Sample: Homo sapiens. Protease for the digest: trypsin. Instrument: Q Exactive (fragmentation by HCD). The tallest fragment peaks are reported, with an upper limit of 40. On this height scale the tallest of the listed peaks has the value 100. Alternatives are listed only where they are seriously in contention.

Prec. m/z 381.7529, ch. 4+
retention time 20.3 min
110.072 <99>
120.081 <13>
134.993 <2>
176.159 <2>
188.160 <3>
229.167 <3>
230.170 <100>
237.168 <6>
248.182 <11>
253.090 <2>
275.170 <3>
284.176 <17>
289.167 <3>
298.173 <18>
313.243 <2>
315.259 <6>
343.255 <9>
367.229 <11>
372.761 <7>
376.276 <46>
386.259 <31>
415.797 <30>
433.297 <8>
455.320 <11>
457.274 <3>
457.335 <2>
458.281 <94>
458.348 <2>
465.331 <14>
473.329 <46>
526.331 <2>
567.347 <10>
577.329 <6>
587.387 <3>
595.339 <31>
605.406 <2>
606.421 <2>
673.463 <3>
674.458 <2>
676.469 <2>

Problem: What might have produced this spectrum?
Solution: (+229.16)-IDHVK(+229.16)PK(+229.16), 0.99

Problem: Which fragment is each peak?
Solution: {"imm(H)": 110.072, "whole tag": 230.170, "y2^2": 237.168, "b3-18^2": 289.167, "b3^2": 298.173, "a1": 315.259, "b1": 343.255, "y1": 376.276, "y3^2": 415.797, "y2-18": 455.320, "int(VK(+229.16))": 457.335, "b2": 458.281, "y4^2": 465.331, "y2": 473.329, "a3": 567.347, "b3-18": 577.329, "b3": 595.339}

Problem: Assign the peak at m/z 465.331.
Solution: m/z 465.331 represents y4^2, namely the last 4 residues (VKPK), charge 2+.

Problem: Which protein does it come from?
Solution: Acyl-CoA synthetase short-chain family member 3, mitochondrial (ACSS3, Q9H6R3), residues 211 to 217.